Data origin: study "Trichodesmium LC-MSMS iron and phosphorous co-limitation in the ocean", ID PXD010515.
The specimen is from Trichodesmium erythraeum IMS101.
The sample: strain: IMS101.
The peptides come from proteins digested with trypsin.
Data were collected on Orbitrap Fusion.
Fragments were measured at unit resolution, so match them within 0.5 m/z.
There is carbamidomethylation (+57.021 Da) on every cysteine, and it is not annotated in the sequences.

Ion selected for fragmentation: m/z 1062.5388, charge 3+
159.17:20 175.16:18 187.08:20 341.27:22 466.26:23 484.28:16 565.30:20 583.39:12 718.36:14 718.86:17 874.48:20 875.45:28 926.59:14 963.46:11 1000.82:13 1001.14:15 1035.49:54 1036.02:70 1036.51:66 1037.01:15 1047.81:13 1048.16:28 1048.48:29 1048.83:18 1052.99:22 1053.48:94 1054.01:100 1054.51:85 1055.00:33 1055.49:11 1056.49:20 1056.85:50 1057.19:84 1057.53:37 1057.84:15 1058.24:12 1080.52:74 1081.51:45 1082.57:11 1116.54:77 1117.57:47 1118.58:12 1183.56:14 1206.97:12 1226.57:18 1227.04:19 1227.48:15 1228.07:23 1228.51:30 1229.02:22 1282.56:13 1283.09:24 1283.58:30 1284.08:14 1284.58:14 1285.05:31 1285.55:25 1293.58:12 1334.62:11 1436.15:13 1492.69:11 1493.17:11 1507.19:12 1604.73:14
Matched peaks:
- 175.16: y1 +R
- 874.48: y8
- 1116.54: y10 +LE
- 1054.01: y20²⁺
- 1293.58: y25²⁺
- 1000.82: y29³⁺
- 187.08: b2 +SV
- 1080.52: b11
- 718.86: b15²⁺
- 1035.49: b21²⁺
- 484.28: b5-H2O
- 583.39: b6-H2O
- 159.17: a2
- 1056.85: p-H2O³⁺
- 1081.51: b11 13C
- 1117.57: y10 13C
Leading candidate: SVITTVISAADAAGRFPSTSDLESVQGSIQR with a sodium ion in place of a proton (+21.982 Da); the site is not settled - 40%
Observed mass: 3184.595 Da